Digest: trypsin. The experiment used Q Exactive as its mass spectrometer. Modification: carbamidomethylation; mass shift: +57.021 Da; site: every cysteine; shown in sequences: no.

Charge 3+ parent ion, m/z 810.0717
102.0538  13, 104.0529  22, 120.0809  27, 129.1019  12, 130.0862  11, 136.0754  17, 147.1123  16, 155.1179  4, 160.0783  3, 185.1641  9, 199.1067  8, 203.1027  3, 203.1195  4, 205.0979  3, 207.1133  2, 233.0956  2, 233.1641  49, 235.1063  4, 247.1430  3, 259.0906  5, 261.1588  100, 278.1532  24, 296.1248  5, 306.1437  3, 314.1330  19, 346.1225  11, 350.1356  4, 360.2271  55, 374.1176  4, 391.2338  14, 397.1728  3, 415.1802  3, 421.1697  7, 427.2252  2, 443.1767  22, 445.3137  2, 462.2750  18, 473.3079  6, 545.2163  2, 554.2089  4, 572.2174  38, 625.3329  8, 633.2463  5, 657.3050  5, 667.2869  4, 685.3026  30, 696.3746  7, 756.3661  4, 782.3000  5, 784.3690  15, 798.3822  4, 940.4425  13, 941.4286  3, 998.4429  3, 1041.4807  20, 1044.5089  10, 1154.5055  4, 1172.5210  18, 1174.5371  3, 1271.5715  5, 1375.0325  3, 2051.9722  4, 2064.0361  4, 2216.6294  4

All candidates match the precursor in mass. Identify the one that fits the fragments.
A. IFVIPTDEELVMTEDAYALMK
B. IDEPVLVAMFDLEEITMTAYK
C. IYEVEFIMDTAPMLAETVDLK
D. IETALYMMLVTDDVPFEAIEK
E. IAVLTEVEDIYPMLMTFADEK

Candidate A. Matches (b and y ions) = 13 for A, 1 for B, 1 for C, 1 for D and 1 for E.

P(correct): 0.99
Ion assignments: 102.0538 = immonium E, 104.0529 = immonium M, 120.0809 = immonium F, 129.1019 = y1-H2O, 130.0862 = y1-NH3, 136.0754 = immonium Y, 147.1123 = y1, 199.1067 = int PT, 205.0979 = int MT-CO, 207.1133 = int AY-CO, 233.0956 = int MT, 233.1641 = a2, 235.1063 = int AY, 247.1430 = int FV, 259.0906 = int EE, 261.1588 = b2, 278.1532 = y2, 296.1248 = int PTD-H2O, 306.1437 = int AYA, 314.1330 = int PTD, 346.1225 = int TDE, 350.1356 = int DAY, 360.2271 = b3, 374.1176 = int DEE, 391.2338 = y3, 421.1697 = int DAYA, 443.1767 = int PTDE, 445.3137 = a4, 462.2750 = y4, 473.3079 = b4, 572.2174 = int PTDEE, 625.3329 = y5, 685.3026 = int PTDEEL, 696.3746 = y6, 940.4425 = y8, 1041.4807 = y9, 1044.5089 = b9, 1154.5055 = y10-H2O, 1172.5210 = y10, 2051.9722 = y18-NH3